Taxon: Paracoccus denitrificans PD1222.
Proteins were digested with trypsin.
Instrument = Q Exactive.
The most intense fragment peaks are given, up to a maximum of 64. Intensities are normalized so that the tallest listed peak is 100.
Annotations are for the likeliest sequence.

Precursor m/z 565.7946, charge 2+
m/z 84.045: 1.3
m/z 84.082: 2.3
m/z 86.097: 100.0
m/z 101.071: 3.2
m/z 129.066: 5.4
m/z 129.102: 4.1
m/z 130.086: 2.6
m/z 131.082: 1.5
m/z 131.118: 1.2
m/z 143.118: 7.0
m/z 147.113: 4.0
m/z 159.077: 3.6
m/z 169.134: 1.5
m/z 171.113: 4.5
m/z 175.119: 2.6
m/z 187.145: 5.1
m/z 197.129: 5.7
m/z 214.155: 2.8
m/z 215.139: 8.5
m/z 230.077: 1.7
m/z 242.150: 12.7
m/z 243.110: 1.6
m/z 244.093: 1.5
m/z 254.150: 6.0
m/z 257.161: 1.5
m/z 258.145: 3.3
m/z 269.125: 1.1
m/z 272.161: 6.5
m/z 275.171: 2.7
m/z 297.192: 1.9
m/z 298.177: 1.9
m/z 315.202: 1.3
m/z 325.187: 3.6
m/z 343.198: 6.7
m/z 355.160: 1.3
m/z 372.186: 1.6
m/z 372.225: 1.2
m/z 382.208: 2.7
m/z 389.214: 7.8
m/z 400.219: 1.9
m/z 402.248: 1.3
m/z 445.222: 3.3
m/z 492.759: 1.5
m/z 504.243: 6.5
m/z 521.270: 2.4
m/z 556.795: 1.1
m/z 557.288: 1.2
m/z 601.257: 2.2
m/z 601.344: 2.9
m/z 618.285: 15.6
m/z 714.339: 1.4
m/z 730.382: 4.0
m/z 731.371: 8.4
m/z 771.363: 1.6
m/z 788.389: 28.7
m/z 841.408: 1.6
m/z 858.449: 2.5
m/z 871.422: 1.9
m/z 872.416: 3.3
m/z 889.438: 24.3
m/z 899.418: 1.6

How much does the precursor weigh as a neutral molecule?
First m/z − 1.00728, then × 2: 1129.575 Da.

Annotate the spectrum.
147.113 (y1); 275.171 (y2); 389.214 (y3); 504.243 (y4); 618.285 (y5); 731.371 (y6); 788.389 (y7); 889.438 (y8); 445.222 (y8++); 129.066 (b2); 242.150 (b3); 343.198 (b4); 400.219 (b5); 129.102 (y1-H2O); 130.086 (y1-NH3); 257.161 (y2-H2O); 258.145 (y2-NH3); 372.186 (y3-NH3); 601.257 (y5-NH3); 714.339 (y6-NH3); 771.363 (y7-NH3); 871.422 (y8-H2O); 872.416 (y8-NH3); 492.759 (y9-H2O++); 521.270 (y10-H2O++); 325.187 (b4-H2O); 382.208 (b5-H2O); 101.071 (a2); 214.155 (a3); 315.202 (a4); 372.225 (a5); 143.118 (int(GL-CO)); 171.113 (int(GL)); 187.145 (int(LT-CO)); 197.129 (int(LT-H2O)); 215.139 (int(LT)); 230.077 (int(ND)); 243.110 (int(NQ)); 84.045 (imm. Q-NH3); 84.082 (imm. K-NH3); 86.097 (imm. L/I)

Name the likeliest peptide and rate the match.
AGLTGLNDNQK - confident, 99%
Likely interfering peptide: ASLQEAQLNR/2 at m/z 565.30, with 159.077 (b2); 175.119 (y1); 272.161 (b3); 402.248 (y3); 601.344 (y5); 730.382 (y6)